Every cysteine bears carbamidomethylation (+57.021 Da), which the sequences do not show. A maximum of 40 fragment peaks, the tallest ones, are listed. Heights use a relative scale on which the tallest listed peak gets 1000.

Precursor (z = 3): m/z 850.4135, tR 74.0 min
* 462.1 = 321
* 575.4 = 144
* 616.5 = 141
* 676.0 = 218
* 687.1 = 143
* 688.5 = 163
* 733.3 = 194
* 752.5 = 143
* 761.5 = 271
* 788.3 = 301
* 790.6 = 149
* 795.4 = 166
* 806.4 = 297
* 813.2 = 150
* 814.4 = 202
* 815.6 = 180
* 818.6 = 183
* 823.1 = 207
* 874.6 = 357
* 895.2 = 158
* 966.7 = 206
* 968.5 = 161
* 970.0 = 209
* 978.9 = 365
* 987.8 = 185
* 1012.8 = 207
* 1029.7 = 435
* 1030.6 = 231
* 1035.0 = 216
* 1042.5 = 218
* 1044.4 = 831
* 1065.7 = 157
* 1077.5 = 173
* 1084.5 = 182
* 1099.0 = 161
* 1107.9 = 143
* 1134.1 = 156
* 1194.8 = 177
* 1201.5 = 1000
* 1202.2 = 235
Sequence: STAAMSTYTGIFTDQ[+0.9840]VLSVLKGEE
How sure: 80%
Neutral mass: 2548.219 Da
Marked peaks: y4 or b5 at 462.1, y5 at 575.4, b12++ at 616.5, y13++ at 733.3, y7 at 761.5, b8-H2O at 795.4, b8 at 813.2, y15++ at 818.6, y8 at 874.6, b17++ at 895.2, b19-H2O++ at 978.9, y19++ or b20++ at 1044.4, b11 at 1084.5, b23++ at 1201.5

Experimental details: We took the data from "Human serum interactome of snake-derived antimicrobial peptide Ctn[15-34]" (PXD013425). The sample was taken from Homo sapiens. Conditions of this sample: material: serum; extract: affinity purification. The proteins were cleaved with trypsin. Tandem mass spectra were obtained on LTQ Orbitrap Velos by means of CID fragmentation. The fragment scans are low resolution (about ±0.5 m/z).